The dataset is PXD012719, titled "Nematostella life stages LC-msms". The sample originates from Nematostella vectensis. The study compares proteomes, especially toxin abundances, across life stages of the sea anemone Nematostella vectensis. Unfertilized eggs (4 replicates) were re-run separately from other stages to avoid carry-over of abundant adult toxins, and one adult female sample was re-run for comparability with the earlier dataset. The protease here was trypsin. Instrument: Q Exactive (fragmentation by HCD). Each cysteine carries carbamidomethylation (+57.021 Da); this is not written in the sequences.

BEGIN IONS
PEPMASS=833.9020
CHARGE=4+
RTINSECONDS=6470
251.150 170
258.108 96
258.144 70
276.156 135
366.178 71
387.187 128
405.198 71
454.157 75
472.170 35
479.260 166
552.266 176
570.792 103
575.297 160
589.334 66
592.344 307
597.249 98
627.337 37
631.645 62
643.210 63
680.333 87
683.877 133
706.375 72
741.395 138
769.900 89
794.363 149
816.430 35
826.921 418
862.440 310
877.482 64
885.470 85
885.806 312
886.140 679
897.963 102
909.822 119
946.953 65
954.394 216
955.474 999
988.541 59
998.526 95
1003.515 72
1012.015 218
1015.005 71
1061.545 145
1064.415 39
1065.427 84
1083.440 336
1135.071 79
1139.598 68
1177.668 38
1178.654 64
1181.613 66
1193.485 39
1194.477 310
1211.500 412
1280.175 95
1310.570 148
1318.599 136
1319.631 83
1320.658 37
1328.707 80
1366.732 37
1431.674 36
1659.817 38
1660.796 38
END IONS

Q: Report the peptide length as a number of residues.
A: It contains 29 residues.

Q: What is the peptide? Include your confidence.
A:
* HIDILPENAHILDGNAADLVQECNQFEEK (99%)

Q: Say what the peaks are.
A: 251.150 = b2, 258.108 = int(QE), 258.144 = y2-18, 276.156 = y2, 366.178 = b3, 387.187 = y3-18, 405.198 = y3, 479.260 = b4, 552.266 = y4, 570.792 = b10^2+, 575.297 = b16^3+, 592.344 = b5, 597.249 = y9-18^2+, 627.337 = b11^2+, 683.877 = b12^2+, 741.395 = b13^2+, 769.900 = b14^2+, 794.363 = y6, 826.921 = b15^2+, 862.440 = b16^2+, 897.963 = b17^2+, 946.953 = b18-17^2+, 954.394 = y7, 955.474 = b18^2+, 1003.515 = b9, 1012.015 = b19^2+, 1061.545 = b20^2+, 1065.427 = y8-18, 1083.440 = y8, 1193.485 = y9-18, 1194.477 = y9-17, 1211.500 = y9, 1310.570 = y10, 1366.732 = b12

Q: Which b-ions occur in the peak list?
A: b2, b3, b4, b5, b9, b10, b11, b12, b13, b14, b15, b16, b17, b18, b19 and b20.

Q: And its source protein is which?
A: Glucosamine-6-phosphate isomerase (NEMVEDRAFT_v1g180131, A7RND1), residues 96 to 124; the same sequence is also encoded elsewhere (other genes: 1).

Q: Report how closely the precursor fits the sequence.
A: +0.3 ppm, based on a calculated m/z of 833.9018.

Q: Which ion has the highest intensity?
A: At m/z 955.474: b18^2+, corresponding to the first 18 residues (HIDILPENAHILDGNAAD), charge 2+.